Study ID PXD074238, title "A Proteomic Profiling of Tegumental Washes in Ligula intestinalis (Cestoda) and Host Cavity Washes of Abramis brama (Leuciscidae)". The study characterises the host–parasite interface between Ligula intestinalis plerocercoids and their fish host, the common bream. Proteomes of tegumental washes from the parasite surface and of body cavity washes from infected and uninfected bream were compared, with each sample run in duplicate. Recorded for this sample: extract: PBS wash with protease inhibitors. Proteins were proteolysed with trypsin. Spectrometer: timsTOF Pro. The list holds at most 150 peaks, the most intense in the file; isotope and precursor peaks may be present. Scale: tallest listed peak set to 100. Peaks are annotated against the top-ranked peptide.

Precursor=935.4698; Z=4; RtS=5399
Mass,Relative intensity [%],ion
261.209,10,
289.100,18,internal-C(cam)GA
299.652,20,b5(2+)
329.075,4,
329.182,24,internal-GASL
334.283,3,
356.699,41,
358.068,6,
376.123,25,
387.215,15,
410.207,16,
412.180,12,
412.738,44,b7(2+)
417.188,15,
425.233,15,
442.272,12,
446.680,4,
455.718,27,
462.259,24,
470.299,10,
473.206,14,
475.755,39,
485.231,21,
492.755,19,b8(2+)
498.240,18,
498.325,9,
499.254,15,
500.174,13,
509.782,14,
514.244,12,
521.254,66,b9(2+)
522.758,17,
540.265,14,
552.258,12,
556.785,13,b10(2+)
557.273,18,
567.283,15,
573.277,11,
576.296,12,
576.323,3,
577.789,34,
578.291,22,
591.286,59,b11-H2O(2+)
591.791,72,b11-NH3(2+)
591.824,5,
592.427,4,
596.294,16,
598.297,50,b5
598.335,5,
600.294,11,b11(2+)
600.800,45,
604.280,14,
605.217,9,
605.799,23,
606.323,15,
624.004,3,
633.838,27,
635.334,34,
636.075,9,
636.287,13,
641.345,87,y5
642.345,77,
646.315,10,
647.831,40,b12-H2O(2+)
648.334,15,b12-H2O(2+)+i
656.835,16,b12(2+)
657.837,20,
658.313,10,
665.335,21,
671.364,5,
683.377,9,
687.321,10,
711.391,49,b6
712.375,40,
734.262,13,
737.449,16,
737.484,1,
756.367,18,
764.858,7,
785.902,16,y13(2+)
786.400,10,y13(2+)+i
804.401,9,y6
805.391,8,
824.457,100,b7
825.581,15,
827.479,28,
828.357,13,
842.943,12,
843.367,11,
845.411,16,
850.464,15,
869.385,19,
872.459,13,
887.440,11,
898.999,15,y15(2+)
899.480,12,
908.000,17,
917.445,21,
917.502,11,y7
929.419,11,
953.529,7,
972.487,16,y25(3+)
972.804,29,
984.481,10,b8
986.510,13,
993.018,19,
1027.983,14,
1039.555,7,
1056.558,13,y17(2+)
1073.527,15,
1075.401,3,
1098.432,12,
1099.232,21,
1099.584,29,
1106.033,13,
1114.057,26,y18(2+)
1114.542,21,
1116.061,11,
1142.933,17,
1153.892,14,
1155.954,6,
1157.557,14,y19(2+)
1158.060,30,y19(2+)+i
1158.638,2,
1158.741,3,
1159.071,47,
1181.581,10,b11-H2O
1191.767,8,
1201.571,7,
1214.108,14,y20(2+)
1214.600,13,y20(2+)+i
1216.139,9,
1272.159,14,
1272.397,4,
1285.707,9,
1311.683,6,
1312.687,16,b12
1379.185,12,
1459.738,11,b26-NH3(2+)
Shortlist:
- RSPQELLC(cam)GASLISDEWILTAAHC(cam)ILYPPWNK (very likely, 90%)
Mass error: -5.3 ppm; Matched intensity: 37%; Backbone bonds with an ion: 16 of 31; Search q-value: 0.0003; Order not shown by the fragments: R1-E5, E16-W17, T20-I25, P28-K32